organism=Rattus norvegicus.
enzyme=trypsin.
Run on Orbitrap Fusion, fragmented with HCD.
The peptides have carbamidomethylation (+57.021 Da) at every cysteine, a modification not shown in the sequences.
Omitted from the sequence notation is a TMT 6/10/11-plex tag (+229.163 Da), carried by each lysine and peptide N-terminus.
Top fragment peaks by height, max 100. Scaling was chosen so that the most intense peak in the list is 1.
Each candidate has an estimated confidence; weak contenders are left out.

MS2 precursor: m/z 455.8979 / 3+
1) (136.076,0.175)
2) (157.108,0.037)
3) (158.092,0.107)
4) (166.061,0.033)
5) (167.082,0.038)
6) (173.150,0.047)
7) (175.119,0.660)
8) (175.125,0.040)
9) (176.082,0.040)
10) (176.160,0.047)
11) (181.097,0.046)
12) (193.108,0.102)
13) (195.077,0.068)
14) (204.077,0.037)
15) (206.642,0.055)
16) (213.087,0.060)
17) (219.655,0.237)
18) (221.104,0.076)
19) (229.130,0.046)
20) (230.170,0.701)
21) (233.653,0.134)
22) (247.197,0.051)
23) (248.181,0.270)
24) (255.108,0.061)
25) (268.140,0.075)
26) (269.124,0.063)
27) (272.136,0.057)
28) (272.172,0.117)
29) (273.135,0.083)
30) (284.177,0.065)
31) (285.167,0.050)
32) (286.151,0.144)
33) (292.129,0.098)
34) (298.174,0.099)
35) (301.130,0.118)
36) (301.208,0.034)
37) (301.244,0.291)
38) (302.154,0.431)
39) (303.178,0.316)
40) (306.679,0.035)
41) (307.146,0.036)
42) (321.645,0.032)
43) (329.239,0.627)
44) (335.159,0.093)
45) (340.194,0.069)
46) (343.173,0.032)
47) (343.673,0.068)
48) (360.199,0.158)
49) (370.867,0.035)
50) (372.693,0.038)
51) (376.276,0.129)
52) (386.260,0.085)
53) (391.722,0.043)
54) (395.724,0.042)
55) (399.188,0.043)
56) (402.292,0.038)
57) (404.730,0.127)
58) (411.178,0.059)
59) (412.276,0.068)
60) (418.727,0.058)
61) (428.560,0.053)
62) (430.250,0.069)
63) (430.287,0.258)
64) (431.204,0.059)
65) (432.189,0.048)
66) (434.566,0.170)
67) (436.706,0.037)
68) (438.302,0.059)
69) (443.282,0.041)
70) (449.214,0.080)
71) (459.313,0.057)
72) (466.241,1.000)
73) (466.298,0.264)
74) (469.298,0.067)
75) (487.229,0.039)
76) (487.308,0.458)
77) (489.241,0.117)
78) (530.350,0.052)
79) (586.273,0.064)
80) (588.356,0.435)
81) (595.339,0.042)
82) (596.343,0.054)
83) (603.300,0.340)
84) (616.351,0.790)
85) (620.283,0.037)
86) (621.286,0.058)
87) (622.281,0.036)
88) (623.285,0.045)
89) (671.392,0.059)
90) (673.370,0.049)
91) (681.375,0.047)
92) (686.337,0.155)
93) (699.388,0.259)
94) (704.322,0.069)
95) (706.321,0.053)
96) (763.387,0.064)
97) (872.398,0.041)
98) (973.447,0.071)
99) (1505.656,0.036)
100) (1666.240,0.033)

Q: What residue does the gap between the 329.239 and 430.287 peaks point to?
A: Peak-to-peak difference 101.048; matches threonine (T), residue mass 101.048.

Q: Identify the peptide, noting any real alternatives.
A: VTGEM(+15.99)HYQR [very strong]

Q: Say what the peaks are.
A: 136.076 (imm(Y)); 157.108 (y1-H2O); 158.092 (y1-NH3); 175.119 (y1); 230.170 (cleaved tag); 273.135 (internal HY-CO); 285.167 (y2-H2O); 286.151 (y2-NH3); 292.129 (internal YQ); 301.130 (internal HY); 301.244 (a1); 302.154 (y4(2+)); 303.178 (y2); 329.239 (b1); 402.292 (a2); 412.276 (b2-H2O); 430.287 (b2); 434.566 (precursor-CH4SO(3+)); 449.214 (y3-NH3); 459.313 (a3); 466.241 (y3); 469.298 (b3-H2O); 487.308 (b3); 586.273 (y4-NH3); 588.356 (a4); 603.300 (y4); 616.351 (b4); 686.337 (y5-CH4SO); 699.388 (b5-CH4SO); 763.387 (b5); 872.398 (y7-CH4SO); 973.447 (y8-CH4SO)
Probably mixed in: VHEM(+15.99)MEANR (3+), giving 360.199 (y3); 466.298 (b2); 489.241 (y4); 595.339 (b3); 620.283 (y5)